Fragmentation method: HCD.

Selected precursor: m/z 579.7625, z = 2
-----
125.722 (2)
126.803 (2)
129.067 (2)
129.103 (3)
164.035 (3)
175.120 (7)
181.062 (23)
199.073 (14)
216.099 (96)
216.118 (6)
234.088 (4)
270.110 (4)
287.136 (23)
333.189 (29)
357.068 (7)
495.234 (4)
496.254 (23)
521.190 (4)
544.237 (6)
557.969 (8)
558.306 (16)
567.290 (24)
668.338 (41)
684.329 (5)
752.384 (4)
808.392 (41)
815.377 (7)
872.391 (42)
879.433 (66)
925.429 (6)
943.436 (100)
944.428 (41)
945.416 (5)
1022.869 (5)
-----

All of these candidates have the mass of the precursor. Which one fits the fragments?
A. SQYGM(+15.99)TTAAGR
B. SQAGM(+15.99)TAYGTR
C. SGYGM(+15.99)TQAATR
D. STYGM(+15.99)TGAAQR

Answer: B

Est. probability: 0.90
Peak assignments: 175.120 -> y1; 333.189 -> y3; 496.254 -> y4; 567.290 -> y5; 668.338 -> y6; 815.377 -> y7; 872.391 -> y8; 943.436 -> y9; 216.099 -> b2; 287.136 -> b3; 879.433 -> y9-64; 925.429 -> y9-18; 199.073 -> b2-17; 270.110 -> b3-17; 129.067 -> internal AG